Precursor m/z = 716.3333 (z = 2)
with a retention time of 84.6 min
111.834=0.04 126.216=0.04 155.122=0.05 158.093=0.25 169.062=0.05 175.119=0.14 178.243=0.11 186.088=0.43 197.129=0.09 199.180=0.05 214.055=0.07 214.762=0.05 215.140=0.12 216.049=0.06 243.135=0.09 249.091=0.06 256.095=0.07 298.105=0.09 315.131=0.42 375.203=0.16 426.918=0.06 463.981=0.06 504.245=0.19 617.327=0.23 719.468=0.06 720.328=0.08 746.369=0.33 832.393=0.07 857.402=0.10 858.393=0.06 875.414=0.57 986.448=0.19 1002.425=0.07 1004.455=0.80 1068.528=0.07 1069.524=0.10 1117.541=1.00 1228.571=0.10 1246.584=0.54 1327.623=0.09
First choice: NAELEEELEAER (99%)
Molecular formula: C58H94N16O26 | Matched intensity: 81% | Backbone bonds with an ion: 9 of 11 | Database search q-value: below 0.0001 | Protein: Myosin-3 (myo-3, P12844) | Observed mass: 1430.652 Da | Stretches of unproven order: N1-A2, A10-E11
Fragment ions: 158.093 [a2], 169.062 [b2-NH3], 175.119 [y1], 186.088 [b2], 215.140 [int. EL-CO], 243.135 [int. EL], 298.105 [b3-NH3], 315.131 [b3], 375.203 [y3], 504.245 [y4], 617.327 [y5], 746.369 [y6], 857.402 [y7-H2O], 858.393 [y7-NH3], 875.414 [y7], 986.448 [y8-H2O], 1004.455 [y8], 1117.541 [y9], 1228.571 [y10-H2O], 1246.584 [y10]

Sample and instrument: The sample is from Caenorhabditis elegans. Sample details: material: whole body; genotype: wild type; treatment: Escherichia coli OP50 (control); time: 12 h post L4 (young adult); medium: peptone-free medium plates. Protease used: trypsin. Precursors were fragmented using HCD; instrument: Orbitrap Fusion Lumos.